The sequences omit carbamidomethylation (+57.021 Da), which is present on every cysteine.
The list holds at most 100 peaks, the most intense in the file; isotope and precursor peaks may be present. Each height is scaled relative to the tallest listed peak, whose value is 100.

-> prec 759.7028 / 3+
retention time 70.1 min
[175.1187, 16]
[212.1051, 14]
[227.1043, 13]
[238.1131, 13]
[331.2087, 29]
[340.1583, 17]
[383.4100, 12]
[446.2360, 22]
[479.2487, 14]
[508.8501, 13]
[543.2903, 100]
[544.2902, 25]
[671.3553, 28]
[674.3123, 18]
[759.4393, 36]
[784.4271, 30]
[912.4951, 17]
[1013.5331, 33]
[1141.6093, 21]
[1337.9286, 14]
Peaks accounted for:
- y1+, 175.1187
- y3+, 331.2087
- y4+, 446.2360
- y5+, 543.2903
- y6+, 671.3553
- y7+, 784.4271
- y8+, 912.4951
- y9+, 1013.5331
- y10+, 1141.6093
- int. PN, 212.1051
- y5+ M+1, 544.2902
Peptide: GFGM(+15.99)SLTSPNQQTQIQPN(+0.98)GVR [high]
Modified residues: oxidation on M4 and deamidation on N18
Molecular formula: C95H153N29O34S
Theoretical neutral mass: 2276.0855 Da
Precursor mass error: +0.5 ppm
Bond coverage: 9 of 20
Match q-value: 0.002
Source protein: Uncharacterized protein (RvY_12965-1, A0A1D1VTU0)
Position in protein: 251-271
Observed mass: 2276.087 Da
Order not shown by the fragments: G1-Q11, G19-V20

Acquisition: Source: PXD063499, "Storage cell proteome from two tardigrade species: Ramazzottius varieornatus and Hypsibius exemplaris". Organisms in this study: Ramazzottius varieornatus and Hypsibius exemplaris. The enzyme used for digestion was trypsin. Instrument: Orbitrap Exploris 480 (fragmentation by HCD).